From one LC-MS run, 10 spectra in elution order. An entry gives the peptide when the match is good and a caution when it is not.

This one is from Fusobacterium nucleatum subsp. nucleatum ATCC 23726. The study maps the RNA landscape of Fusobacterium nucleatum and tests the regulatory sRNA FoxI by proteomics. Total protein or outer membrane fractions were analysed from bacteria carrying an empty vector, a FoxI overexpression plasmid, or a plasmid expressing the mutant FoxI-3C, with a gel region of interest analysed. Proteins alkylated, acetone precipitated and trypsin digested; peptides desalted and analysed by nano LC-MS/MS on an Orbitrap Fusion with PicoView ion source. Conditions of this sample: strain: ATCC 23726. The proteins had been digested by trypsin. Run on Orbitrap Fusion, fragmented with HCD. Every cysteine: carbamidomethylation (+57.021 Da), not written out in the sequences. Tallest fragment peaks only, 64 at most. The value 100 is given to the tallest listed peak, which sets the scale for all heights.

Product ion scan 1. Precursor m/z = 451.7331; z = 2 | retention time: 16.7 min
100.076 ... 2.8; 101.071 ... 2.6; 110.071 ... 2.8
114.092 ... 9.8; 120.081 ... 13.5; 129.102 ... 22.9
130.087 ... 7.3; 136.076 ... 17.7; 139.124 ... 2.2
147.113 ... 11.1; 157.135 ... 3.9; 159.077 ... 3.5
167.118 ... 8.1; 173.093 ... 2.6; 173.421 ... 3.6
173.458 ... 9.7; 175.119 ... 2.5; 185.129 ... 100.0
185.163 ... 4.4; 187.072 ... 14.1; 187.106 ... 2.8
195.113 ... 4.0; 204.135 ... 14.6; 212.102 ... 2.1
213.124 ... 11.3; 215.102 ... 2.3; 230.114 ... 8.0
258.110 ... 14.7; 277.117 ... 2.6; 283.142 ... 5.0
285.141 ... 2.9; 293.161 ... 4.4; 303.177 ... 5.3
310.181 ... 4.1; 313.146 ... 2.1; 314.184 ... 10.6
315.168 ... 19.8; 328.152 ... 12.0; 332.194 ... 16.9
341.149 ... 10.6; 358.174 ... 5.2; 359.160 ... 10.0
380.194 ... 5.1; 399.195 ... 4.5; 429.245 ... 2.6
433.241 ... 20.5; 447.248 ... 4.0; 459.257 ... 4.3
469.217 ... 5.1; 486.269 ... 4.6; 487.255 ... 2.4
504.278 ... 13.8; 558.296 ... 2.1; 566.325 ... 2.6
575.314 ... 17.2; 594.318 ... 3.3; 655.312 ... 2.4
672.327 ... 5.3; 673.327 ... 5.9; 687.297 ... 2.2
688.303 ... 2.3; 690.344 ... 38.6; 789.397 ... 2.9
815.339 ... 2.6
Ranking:
1) (+42.01)-AVDAATQGK (confidence 0.85)
What each peak is:
147.113: y1
204.135: y2
332.194: y3
433.241: y4
504.278: y5
575.314: y6
690.344: y7
213.124: b2
328.152: b3
399.195: b4
129.102: y1-18
130.087: y1-17
187.106: y2-17
314.184: y3-18
315.168: y3-17
486.269: y5-18
487.255: y5-17
558.296: y6-17
672.327: y7-18
673.327: y7-17
195.113: b2-18
185.129: a2
159.077: DA-28 internal
173.093: AT internal
187.072: DA internal
212.102: TQ-18 internal
215.102: VD internal
230.114: TQ internal
258.110: DAA internal
358.174: ATQG internal
359.160: DAAT internal
101.071: Imm-Q

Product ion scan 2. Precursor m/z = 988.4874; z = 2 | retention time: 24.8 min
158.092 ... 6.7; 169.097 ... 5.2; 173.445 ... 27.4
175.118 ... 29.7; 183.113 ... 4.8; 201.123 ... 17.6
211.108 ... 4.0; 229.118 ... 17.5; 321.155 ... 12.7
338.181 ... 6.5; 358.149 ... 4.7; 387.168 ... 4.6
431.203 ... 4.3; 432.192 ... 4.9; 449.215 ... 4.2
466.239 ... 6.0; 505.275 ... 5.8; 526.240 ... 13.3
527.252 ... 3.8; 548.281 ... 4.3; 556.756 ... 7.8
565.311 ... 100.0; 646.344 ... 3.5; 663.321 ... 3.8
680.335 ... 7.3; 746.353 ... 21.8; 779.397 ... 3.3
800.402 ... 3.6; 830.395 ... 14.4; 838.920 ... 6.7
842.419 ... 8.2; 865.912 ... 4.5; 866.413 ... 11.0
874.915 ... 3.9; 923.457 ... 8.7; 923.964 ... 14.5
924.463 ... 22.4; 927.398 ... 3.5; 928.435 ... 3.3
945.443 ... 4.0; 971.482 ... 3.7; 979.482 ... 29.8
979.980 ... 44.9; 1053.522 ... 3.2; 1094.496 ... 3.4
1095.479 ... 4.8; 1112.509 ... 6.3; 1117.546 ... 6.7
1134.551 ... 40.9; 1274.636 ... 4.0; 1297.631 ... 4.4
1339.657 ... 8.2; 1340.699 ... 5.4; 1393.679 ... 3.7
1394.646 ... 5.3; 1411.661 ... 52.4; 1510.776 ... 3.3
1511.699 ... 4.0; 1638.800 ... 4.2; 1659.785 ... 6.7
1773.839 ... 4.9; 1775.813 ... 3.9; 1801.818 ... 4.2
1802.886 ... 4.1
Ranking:
1) EVAPAW(+31.99)RPNGSVDVQYR (confidence 0.85)
What each peak is:
175.118: y1
338.181: y2
466.239: y3
565.311: y4
680.335: y5
779.397: y6
923.457: y8
1134.551: y10
838.920: y14(2+)
923.964: y16(2+)
229.118: b2
842.419: b7
1053.522: b9
527.252: b9(2+)
1411.661: b13
1638.800: b15
1801.818: b16
158.092: y1-17
321.155: y2-17
449.215: y3-17
548.281: y4-17
663.321: y5-17
1117.546: y10-17
746.353: y12-17(2+)
1659.785: y14-17
830.395: y14-17(2+)
865.912: y15-17(2+)
211.108: b2-18
1394.646: b13-17
201.123: a2
979.482: precursor-18(2+)
979.980: precursor-17(2+)
169.097: AP internal
387.168: PAW(+31.99) internal
924.463: y16(2+) isotope

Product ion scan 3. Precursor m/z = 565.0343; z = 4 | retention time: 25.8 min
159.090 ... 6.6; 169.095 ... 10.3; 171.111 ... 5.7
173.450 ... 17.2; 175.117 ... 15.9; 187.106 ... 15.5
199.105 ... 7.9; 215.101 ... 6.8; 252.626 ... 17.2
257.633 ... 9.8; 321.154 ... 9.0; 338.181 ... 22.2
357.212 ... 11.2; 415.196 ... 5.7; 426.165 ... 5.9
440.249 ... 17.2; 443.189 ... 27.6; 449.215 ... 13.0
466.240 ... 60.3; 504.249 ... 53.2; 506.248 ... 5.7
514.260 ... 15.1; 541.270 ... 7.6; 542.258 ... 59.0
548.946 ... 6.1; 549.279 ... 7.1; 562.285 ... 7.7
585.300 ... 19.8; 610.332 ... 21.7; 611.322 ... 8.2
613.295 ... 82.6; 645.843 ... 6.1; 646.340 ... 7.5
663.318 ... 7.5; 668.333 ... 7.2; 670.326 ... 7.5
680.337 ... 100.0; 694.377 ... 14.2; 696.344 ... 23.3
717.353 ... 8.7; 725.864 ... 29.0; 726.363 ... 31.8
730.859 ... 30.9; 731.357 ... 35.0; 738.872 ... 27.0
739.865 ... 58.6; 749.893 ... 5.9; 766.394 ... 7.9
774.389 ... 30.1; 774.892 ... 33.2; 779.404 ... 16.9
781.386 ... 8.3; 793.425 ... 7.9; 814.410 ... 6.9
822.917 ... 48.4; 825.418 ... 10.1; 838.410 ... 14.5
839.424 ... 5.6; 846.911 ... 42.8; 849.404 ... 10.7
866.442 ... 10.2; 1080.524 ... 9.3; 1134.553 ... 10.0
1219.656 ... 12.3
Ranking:
1) (+42.01)-DREVAPAWRPNGSVDVQYR (confidence 0.80)
What each peak is:
175.117: y1
338.181: y2
466.240: y3
680.337: y5
779.404: y6
866.442: y7
1134.553: y10
738.872: y12(2+)
774.389: y13(2+)
822.917: y14(2+)
548.946: y14(3+)
443.189: b3
542.258: b4
613.295: b5
781.386: b7
562.285: b9(2+)
696.344: b12(2+)
739.865: b13(2+)
846.911: b15(2+)
321.154: y2-17
449.215: y3-17
663.318: y5-17
849.404: y7-17
814.410: y14-17(2+)
426.165: b3-17
730.859: b13-18(2+)
415.196: a3
514.260: a4
585.300: a5
169.095: AP internal
187.106: SV internal
215.101: VD internal
159.090: Imm-W
549.279: y14(3+) isotope
731.357: b13-18(2+) isotope
774.892: y13(2+) isotope

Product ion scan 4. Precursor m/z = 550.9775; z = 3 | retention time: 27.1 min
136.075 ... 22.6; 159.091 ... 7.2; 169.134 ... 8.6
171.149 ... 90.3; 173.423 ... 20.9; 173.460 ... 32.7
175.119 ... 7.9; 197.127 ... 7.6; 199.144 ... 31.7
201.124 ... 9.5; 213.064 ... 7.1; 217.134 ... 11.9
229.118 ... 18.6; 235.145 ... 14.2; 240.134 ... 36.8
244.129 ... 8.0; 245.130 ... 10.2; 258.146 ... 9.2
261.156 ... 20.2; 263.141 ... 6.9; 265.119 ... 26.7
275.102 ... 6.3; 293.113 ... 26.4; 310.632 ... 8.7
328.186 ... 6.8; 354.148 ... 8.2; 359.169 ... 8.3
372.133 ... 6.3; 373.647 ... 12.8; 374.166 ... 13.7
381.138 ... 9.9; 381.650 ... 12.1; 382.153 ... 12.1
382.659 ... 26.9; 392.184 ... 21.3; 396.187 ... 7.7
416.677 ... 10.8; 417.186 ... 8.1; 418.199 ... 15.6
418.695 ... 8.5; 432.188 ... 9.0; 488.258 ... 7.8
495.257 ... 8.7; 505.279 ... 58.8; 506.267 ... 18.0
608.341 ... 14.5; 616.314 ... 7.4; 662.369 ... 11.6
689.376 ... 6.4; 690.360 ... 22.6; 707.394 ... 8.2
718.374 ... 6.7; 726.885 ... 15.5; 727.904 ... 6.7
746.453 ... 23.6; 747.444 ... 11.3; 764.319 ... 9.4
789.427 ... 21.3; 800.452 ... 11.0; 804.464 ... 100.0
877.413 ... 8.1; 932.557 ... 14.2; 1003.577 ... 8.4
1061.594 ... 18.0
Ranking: no reliable match

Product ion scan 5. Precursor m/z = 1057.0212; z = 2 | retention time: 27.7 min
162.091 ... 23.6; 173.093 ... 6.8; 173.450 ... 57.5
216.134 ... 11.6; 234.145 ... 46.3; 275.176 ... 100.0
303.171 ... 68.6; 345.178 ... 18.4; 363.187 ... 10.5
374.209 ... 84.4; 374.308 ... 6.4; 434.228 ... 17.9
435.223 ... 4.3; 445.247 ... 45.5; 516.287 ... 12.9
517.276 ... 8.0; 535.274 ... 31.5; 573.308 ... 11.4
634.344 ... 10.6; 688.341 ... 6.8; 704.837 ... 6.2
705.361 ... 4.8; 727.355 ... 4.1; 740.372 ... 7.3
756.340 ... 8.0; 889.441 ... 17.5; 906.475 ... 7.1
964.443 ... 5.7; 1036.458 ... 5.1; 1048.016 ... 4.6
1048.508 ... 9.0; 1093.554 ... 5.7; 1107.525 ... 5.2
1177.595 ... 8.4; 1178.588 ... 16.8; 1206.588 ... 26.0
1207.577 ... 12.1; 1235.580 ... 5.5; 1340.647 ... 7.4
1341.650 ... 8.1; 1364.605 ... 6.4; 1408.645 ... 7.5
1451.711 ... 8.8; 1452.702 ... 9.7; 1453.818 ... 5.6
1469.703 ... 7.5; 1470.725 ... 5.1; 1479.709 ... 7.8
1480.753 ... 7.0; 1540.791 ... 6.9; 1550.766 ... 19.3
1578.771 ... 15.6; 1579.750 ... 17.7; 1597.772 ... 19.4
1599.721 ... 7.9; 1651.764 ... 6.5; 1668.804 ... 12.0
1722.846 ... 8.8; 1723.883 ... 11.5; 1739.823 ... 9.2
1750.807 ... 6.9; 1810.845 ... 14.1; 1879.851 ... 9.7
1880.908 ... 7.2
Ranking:
1) (+42.01)-LYAAAGAEYRNWAVTAESK (confidence 0.30)
What each peak is:
234.145: y2
363.187: y3
434.228: y4
535.274: y5
634.344: y6
727.355: y12(2+)
1408.645: b12
704.837: b12(2+)
1479.709: b13
1578.771: b14
216.134: y2-18
345.178: y3-18
688.341: y7-17
889.441: y17-17(2+)
1451.711: a13
1048.016: precursor-18(2+)
1048.508: precursor-17(2+)

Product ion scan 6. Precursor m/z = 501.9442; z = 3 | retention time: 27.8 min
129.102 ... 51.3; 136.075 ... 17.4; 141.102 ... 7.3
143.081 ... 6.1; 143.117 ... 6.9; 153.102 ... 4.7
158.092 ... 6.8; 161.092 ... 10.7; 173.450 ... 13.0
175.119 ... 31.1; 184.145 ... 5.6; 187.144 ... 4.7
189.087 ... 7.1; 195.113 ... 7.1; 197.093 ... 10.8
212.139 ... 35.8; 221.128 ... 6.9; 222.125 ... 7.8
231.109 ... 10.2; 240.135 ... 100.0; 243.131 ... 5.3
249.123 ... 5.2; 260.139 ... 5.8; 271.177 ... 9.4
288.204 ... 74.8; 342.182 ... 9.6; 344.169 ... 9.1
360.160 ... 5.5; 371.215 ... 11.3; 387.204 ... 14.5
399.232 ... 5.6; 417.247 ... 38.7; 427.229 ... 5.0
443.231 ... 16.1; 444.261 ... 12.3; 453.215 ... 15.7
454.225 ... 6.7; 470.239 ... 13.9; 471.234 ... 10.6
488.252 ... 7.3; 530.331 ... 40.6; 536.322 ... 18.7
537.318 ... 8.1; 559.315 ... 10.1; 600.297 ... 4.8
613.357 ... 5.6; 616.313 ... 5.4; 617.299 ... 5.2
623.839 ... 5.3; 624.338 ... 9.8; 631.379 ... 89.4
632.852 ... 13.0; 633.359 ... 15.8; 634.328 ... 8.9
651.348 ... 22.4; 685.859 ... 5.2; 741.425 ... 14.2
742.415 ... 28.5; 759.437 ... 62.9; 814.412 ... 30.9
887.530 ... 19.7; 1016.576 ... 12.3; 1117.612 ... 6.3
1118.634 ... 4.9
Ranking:
1) (+26.02)-VNFTEKQTLEIR (confidence 0.90)
What each peak is:
175.119: y1
288.204: y2
417.247: y3
530.331: y4
631.379: y5
759.437: y6
887.530: y7
1016.576: y8
559.315: y9(2+)
632.852: y10(2+)
240.135: b2
387.204: b3
488.252: b4
617.299: b5
158.092: y1-17
271.177: y2-17
399.232: y3-18
741.425: y6-18
742.415: y6-17
371.215: y6-18(2+)
623.839: y10-18(2+)
624.338: y10-17(2+)
222.125: b2-18
470.239: b4-18
600.297: b10-17(2+)
212.139: a2
221.128: FT-28 internal
249.123: FT internal

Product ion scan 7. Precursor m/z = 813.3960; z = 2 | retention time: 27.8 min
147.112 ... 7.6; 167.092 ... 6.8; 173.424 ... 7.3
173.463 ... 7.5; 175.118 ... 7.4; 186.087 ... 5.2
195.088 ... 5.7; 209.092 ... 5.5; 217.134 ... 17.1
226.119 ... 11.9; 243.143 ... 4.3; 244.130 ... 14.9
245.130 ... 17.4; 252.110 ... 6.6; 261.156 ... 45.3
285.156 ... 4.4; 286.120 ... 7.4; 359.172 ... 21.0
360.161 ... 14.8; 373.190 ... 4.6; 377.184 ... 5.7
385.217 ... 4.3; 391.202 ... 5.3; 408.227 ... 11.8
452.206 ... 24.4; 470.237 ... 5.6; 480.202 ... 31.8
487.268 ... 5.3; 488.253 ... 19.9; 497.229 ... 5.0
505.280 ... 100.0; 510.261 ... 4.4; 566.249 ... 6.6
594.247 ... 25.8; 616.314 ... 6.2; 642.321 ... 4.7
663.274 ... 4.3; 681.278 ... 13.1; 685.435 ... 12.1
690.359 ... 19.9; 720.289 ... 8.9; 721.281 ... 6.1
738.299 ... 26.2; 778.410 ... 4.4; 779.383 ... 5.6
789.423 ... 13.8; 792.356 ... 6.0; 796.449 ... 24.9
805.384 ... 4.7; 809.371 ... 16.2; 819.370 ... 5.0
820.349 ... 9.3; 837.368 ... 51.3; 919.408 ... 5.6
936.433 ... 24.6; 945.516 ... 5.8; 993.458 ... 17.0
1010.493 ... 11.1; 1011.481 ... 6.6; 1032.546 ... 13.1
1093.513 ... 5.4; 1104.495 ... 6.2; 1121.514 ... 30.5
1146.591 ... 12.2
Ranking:
1) (+27.99)-WAGHNSGVVGQPFNK (confidence 0.90)
What each peak is:
147.112: y1
261.156: y2
408.227: y3
505.280: y4
690.359: y6
789.423: y7
945.516: y9
1032.546: y10
1146.591: y11
642.321: y12(2+)
286.120: b2
480.202: b4
594.247: b5
681.278: b6
738.299: b7
837.368: b8
936.433: b9
993.458: b10
497.229: b10(2+)
1121.514: b11
243.143: y2-18
244.130: y2-17
391.202: y3-17
487.268: y4-18
488.253: y4-17
616.314: y5-17
663.274: b6-18
720.289: b7-18
721.281: b7-17
820.349: b8-17
919.408: b9-17
1104.495: b11-17
452.206: a4
566.249: a5
809.371: a8
1093.513: a11
167.092: GH-28 internal
186.087: GQ internal
195.088: GH internal
217.134: PF-28 internal
226.119: QP internal
245.130: PF internal
252.110: HN internal
285.156: VGQ internal
359.172: PFN internal
373.190: QPF internal

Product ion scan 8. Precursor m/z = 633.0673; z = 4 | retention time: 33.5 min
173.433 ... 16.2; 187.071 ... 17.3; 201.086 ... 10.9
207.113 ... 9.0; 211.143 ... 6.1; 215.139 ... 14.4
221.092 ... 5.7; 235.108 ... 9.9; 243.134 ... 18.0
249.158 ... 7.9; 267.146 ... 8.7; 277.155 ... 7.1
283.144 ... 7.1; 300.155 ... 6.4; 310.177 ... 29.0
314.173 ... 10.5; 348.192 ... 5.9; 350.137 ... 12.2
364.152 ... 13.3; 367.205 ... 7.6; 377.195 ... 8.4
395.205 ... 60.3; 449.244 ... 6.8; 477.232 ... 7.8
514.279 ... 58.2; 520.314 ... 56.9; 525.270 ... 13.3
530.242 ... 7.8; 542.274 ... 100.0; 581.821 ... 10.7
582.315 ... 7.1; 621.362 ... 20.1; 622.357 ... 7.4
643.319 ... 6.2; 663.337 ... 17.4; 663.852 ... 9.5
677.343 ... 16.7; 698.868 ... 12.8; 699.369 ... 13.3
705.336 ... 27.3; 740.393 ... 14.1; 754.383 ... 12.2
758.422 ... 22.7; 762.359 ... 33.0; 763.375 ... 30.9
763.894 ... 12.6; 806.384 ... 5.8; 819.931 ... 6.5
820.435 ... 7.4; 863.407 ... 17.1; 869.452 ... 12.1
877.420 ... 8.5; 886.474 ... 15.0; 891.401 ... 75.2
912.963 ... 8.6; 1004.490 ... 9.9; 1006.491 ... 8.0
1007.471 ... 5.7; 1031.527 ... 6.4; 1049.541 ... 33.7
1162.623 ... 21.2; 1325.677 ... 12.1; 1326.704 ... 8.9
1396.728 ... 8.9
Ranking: no reliable match

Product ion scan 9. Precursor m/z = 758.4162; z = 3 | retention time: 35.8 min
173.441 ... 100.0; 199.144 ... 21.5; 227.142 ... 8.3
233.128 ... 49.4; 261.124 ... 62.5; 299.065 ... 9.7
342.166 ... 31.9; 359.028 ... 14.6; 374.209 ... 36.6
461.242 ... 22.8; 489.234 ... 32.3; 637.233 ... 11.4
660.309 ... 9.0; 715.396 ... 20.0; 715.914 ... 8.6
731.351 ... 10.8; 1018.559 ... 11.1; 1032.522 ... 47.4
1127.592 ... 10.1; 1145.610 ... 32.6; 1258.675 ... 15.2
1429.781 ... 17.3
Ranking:
1) (+26.02)-ISDFIEIPSINTEADKLITK (confidence 0.40)
What each peak is:
1018.559: y9
1429.781: y13
715.396: y13(2+)
227.142: b2
342.166: b3
489.234: b4
731.351: b6
199.144: a2

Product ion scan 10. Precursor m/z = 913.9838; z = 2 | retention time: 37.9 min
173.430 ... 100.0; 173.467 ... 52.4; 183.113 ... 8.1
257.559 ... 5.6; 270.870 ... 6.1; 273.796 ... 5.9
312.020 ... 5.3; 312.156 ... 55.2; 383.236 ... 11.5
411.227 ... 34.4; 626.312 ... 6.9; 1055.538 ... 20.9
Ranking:
1) (+26.02)-VGEVLTFPSIDGLYYK (confidence 0.40)
What each peak is:
1055.538: y9
183.113: b2
312.156: b3
411.227: b4
626.312: y5-17